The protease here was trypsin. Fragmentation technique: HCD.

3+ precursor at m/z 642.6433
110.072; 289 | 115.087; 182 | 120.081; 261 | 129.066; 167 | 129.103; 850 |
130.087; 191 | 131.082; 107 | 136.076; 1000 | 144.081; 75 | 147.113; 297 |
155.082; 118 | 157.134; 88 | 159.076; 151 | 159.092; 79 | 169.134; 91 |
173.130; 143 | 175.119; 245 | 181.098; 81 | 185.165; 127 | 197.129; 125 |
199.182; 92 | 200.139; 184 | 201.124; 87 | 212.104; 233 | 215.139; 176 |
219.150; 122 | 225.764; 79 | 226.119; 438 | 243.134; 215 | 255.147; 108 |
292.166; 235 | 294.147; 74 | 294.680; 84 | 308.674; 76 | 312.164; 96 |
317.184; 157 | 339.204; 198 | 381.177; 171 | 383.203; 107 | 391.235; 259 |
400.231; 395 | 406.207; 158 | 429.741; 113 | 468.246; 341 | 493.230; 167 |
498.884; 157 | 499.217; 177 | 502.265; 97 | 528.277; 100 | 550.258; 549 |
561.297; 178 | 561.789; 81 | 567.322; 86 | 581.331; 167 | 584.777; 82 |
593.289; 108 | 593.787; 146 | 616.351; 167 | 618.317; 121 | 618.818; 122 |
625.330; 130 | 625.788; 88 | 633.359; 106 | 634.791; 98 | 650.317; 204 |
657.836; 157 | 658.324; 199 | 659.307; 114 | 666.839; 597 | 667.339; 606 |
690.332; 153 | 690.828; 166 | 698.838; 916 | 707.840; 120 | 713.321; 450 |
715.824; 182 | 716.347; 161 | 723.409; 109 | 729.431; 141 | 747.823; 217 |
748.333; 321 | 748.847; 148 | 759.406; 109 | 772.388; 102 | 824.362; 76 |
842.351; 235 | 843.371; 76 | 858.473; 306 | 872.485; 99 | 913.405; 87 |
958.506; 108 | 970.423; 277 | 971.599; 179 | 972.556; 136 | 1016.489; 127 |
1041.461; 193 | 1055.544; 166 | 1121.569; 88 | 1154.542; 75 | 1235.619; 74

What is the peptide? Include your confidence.
1. SAGQDTVILAGAEYGSGSSR [almost certain, 99%]

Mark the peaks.
131.082 [a2], 136.076 [immonium Y], 159.076 [b2], 175.119 [y1], 406.207 [y4], 493.230 [y5], 550.258 [y6], 659.307 [b7], 713.321 [y7], 772.388 [b8], 824.362 [y8-H2O], 842.351 [y8], 913.405 [y9], 970.423 [y10], 1041.461 [y11], 1154.542 [y12]

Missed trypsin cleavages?
None present.

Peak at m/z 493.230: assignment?
Peak at m/z 493.230, assigned y5: the last 5 residues (SGSSR), charge 1+.

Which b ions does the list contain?
b2, b7 and b8.